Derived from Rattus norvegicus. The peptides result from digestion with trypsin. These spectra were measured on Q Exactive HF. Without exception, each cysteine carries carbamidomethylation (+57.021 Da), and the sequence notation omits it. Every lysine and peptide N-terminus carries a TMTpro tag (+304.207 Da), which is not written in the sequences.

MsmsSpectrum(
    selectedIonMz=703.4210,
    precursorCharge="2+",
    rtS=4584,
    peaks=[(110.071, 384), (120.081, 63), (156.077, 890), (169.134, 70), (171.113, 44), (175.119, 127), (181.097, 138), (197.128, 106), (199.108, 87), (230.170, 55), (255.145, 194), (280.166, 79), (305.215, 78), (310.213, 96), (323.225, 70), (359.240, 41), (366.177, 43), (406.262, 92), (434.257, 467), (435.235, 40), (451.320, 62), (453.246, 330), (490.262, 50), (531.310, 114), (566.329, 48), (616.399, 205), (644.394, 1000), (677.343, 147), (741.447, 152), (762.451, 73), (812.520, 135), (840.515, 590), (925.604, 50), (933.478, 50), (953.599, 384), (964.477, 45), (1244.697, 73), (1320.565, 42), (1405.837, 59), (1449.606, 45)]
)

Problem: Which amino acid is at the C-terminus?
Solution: H, histidine.

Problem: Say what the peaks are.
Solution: imm. H (110.071), y(1) (156.077), int(PV-CO) (169.134), int(PT-CO) (171.113), int(PT-H2O) (181.097), int(PV) (197.128), int(PT) (199.108), y(2) (255.145), intact tag (305.215), int(IPV) (310.213), a(1) (406.262), b(1) (434.257), y(4)-H2O (435.235), y(4) (453.246), b(2) (531.310), y(5) (566.329), a(3) (616.399), b(3) (644.394), b(4) (741.447), y(7) (762.451), a(5) (812.520), b(5) (840.515), a(6) (925.604), b(6) (953.599), precursor (1405.837)

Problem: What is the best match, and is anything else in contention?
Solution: EPIPVLPTVH
Confidence in the match: 0.99